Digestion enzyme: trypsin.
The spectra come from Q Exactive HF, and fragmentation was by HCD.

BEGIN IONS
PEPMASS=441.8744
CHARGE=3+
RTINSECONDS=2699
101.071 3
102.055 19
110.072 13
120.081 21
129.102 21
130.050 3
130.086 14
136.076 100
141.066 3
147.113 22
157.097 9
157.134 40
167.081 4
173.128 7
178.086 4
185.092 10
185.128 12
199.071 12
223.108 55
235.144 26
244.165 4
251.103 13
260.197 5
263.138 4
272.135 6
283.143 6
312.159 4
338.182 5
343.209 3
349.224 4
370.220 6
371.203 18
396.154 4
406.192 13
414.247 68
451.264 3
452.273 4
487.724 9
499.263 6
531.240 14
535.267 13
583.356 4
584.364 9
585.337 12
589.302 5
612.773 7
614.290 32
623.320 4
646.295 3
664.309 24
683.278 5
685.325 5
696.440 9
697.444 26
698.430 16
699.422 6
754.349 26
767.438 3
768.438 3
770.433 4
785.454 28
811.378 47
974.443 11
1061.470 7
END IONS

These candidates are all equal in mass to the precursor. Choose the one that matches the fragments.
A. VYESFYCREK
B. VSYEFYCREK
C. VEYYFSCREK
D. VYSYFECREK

Chosen: D (VYSYFECREK). Totals of matched b and y ions: 6 for A, 5 for B, 3 for C and 11 for D.

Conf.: 99%
Fragment assignments:
147.113,y1
535.267,y4
664.309,y5
811.378,y6
406.192,y6(2+)
974.443,y7
487.724,y7(2+)
1061.470,y8
531.240,y8(2+)
612.773,y9(2+)
263.138,b2
129.102,y1-18
130.086,y1-17
414.247,y3-18
646.295,y5-18
235.144,a2
223.108,int. YS-28
251.103,int. YS
102.055,immonium E
120.081,immonium F
136.076,immonium Y